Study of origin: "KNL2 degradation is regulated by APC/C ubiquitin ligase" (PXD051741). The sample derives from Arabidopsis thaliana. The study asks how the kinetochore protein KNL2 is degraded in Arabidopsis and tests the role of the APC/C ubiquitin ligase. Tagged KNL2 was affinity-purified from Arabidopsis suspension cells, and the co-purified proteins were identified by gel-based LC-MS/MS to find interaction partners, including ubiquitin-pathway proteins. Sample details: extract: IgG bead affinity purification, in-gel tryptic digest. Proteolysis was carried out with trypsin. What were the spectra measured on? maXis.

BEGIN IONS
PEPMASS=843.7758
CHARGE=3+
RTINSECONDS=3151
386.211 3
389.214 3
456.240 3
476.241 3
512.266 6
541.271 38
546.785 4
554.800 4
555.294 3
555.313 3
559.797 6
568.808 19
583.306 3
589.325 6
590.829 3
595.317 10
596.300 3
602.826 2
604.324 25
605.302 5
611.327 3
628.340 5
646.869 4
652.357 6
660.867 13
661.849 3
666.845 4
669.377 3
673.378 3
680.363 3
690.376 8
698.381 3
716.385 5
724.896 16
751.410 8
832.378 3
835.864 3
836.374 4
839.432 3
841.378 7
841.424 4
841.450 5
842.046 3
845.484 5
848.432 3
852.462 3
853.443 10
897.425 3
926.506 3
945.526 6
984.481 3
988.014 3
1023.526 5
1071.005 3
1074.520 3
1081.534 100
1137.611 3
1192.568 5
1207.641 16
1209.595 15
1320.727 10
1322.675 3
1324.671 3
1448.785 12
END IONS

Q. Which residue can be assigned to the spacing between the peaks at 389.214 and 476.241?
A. For a gap of 87.027, the match is serine (S), with residue mass 87.032.

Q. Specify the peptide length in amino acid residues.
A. The peptide has 25 residues.

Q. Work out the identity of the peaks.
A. y4 at 389.214 | y5 +S at 476.241 | y6 +L at 589.325 | y7 +T at 690.376 | y8 +Y at 853.443 | y9 +M at 984.481 | y10 +P at 1081.534 | y10(2+) at 541.271 | y11 +Q at 1209.595 | y11(2+) at 605.302 | y12 +L at 1322.675 | y12(2+) at 661.849 | y16(2+) at 839.432 | b6 at 595.317 | b8 +GV at 751.410 | b9 +T at 852.462 | b11 +GN at 1023.526 | b11(2+) at 512.266 | b12(2+) +L at 568.808 | b13 +A at 1207.641 | b13(2+) at 604.324 | b14 +L at 1320.727 | b14(2+) at 660.867 | b15 +Q at 1448.785 | b15(2+) at 724.896 | y11-NH3 at 1192.568 | y11-H2O(2+) at 596.300 | b12-H2O(2+) at 559.797 | b14-NH3(2+) at 652.357 | b15-NH3(2+) at 716.385

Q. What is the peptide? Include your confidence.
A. {"SHLGSLGVTGNLALQPMYTLSGGQK": 0.99}

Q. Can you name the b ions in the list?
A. b6, b8, b9, b11, b12, b13, b14 and b15.

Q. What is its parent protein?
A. ABC transporter F family member 3 (ABCF3, Q8H0V6), residues 604 to 628; number of other genes with the same peptide: 2.